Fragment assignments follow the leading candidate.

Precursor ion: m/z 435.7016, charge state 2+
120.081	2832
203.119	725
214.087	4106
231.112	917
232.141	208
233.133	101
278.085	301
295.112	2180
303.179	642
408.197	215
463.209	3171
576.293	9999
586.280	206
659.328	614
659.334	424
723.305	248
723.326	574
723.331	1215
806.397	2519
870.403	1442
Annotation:
y2+ +GR: 232.14
y3+ +A: 303.18
y4+ +C[Carbamidomethyl]: 463.21
y5+ +L: 576.29
y6+ +M[Oxidation]: 723.33
b2+ +FM[Oxidation]: 295.11
b3+ +L: 408.20
y6-CH4SO+: 659.33
b2-CH4SO+: 231.11
parent+: 870.40
immonium F: 120.08
Top hit: FM[Oxidation]LC[Carbamidomethyl]AGR (99%)
Elemental formula: C36H59N11O10S2 | Explained intensity: 69% | Cleavages seen: 5 of 6 | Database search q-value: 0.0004 | Measured neutral mass: 869.389 Da | Order taken from the database: G6-R7

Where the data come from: The study covers Pan troglodytes and Pongo pygmaeus. Sample details: material: seminal plasma. Proteolysis: trypsin. Spectrometer: Orbitrap Fusion.